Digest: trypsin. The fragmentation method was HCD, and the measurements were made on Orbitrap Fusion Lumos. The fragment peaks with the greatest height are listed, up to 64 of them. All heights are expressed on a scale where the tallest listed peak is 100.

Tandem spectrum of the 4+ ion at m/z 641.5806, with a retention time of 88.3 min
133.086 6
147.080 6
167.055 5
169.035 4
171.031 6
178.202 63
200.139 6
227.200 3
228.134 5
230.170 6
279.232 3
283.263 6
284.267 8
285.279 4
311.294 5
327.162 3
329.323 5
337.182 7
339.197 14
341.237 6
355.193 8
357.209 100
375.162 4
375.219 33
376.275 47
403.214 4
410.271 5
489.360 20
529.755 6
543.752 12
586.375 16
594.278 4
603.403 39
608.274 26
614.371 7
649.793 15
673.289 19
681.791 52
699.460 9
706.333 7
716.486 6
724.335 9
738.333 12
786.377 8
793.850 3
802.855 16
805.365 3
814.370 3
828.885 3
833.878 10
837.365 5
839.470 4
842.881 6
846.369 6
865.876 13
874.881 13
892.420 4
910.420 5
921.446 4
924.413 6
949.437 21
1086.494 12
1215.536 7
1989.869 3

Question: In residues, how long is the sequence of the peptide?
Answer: Residue count: 20.

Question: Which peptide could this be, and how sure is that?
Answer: TREGNDLYHEM[Oxidation]IESGVINLK[TMT6plex] (99%)

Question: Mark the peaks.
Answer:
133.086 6 ?
147.080 6 ?
167.055 5 ?
169.035 4 ?
171.031 6 ?
178.202 63 ?
200.139 6 internal-IN-28
227.200 3 ?
228.134 5 internal-IN
230.170 6 cleaved tag
279.232 3 ?
283.263 6 ?
284.267 8 ?
285.279 4 ?
311.294 5 ?
327.162 3 ?
329.323 5 ?
337.182 7 ?
339.197 14 ?
341.237 6 ?
355.193 8 ?
357.209 100 ?
375.162 4 ?
375.219 33 ?
376.275 47 y1
403.214 4 ?
410.271 5 ?
489.360 20 y2
529.755 6 ?
543.752 12 b9^2
586.375 16 y3-17
594.278 4 ?
603.403 39 y3
608.274 26 b10^2
614.371 7 ?
649.793 15 ?
673.289 19 b6
681.791 52 b11^2
699.460 9 y4-17
706.333 7 ?
716.486 6 y4
724.335 9 ?
738.333 12 b12^2
786.377 8 b7
793.850 3 b13-18^2
802.855 16 b13^2
805.365 3 ?
814.370 3 ?
828.885 3 ?
833.878 10 ?
837.365 5 b14-18^2
839.470 4 ?
842.881 6 ?
846.369 6 b14^2
865.876 13 b15-18^2
874.881 13 b15^2
892.420 4 ?
910.420 5 ?
921.446 4 a8
924.413 6 b16^2
949.437 21 b8
1086.494 12 b9
1215.536 7 b10
1989.869 3 ?

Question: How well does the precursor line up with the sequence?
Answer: The computed m/z is 641.5810; the error is therefore -0.7 ppm.

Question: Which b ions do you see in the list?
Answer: b6, b7, b8, b9, b10, b11, b12, b13, b14, b15 and b16.

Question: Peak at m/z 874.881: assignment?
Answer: Ion: b15^2. m/z: 874.881. Corresponds to the first 15 residues (TREGNDLYHEMIESG), charge 2+.

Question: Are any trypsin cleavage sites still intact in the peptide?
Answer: 1 skipped, after R2.